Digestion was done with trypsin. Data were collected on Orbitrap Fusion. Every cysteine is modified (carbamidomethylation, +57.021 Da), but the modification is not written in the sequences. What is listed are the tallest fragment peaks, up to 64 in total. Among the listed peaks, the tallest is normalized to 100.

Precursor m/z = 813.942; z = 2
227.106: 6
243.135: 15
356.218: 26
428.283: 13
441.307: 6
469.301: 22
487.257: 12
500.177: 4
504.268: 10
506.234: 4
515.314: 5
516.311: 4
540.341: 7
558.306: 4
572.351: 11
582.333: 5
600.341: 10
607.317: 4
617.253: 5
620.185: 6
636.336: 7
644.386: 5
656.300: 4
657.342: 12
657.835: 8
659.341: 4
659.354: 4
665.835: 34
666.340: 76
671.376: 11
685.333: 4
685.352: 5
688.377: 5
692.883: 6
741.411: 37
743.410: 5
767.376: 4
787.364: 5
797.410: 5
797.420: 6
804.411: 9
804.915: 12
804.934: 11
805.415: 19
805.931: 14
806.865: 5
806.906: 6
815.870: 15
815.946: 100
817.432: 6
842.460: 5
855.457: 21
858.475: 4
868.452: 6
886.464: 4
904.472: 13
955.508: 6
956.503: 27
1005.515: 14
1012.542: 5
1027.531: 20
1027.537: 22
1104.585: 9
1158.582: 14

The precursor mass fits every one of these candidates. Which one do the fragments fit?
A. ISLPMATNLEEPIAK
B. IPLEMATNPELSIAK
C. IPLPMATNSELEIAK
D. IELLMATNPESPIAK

D (IELLMATNPESPIAK).

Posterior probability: 0.99
Assignments: b2+ 243.14, b3+ 356.22, y4+ 428.28, a4+ 441.31, b4+ 469.30, int(ELLM) 487.26, y5+ 515.31, b5-H2O+ 582.33, b5+ 600.34, y12++ 636.34, b6+ 671.38, y13++ 692.88, y7+ 741.41, precursor-H2O++ 804.93, precursor-NH3++ 805.42, y8+ 855.46, a8+ 858.48, b8-H2O+ 868.45, b8+ 886.46, y9+ 956.50, y10+ 1027.54, y11+ 1158.58